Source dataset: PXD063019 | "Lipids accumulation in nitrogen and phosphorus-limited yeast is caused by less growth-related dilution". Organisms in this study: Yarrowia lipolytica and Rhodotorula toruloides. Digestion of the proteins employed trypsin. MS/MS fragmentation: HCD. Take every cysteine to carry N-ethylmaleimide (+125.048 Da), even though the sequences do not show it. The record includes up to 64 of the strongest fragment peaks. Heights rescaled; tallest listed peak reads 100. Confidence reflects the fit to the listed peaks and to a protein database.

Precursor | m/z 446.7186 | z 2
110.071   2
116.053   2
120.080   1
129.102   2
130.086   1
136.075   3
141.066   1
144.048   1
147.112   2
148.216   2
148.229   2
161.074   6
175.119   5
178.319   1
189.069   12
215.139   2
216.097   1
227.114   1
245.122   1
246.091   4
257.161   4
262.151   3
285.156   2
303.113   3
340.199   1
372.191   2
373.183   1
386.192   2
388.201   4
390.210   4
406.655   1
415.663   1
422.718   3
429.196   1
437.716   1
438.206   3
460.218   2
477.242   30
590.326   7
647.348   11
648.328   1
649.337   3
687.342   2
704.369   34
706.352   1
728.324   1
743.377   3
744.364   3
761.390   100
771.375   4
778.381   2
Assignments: y1 +R = 175.12, y2 +S = 262.15, y3 +Q = 390.21, y4 +S = 477.24, y5 +L = 590.33, y6 +G = 647.35, y7 +G = 704.37, y8 +G = 761.39, b2 +MG = 189.07, b3 +G = 246.09, b4 +G = 303.11, y2-NH3 = 245.12, y3-NH3 = 373.18, y4-NH3 = 460.22, y7-NH3 = 687.34, y8-H2O = 743.38, y8-NH3 = 744.36, y8-H2O++ = 372.19, a2 = 161.07, p-H2O++ = 437.72, p-NH3++ = 438.21, SQ internal = 216.10, GGGL internal = 285.16
Candidate: MGGGLSQSR
Assignment confidence: high
Modifications: none; Molecular formula: C34H61N13O13S; Theoretical neutral mass: 891.4233 Da; Matched intensity: 81%; Bond coverage: 8 of 8; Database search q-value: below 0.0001; Observed mass: 891.423 Da; Order taken from the database: none